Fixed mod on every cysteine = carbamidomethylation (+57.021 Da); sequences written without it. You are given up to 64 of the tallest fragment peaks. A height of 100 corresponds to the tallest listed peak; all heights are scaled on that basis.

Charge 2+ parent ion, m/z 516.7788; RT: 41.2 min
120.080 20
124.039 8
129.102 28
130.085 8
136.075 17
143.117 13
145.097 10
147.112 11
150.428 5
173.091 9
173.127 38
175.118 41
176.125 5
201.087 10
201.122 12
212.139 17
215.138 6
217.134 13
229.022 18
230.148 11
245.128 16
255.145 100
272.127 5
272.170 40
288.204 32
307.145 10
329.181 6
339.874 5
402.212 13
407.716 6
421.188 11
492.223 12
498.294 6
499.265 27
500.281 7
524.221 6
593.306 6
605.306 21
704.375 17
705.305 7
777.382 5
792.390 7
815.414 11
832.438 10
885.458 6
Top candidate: SLQVLANCK [99%]
Mods: only the fixed ones | Cleavages seen: 7 of 8 | From protein: Ras-specific guanine nucleotide-releasing factor 2 (RASGRF2, O14827) | Location: 346-354 | Measured neutral mass: 1031.543 Da
Assigned peaks: a2 173.127, y1-H2O 129.102, y5 605.306, y6 704.375, y4 492.223, b2 201.122, y1 147.112, y7-NH3 815.414, y3 421.188, y7 832.438, y2 307.145, y1-NH3 130.085, b3 329.181

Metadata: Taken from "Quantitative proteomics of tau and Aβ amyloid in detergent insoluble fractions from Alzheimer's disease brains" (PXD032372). The sample analysed here came from Homo sapiens. Recorded for this sample: material: frontal cortex; clinical group: Alzheimer's disease. Protease used: trypsin. The measurements used Orbitrap Eclipse as the mass spectrometer and HCD for fragmentation.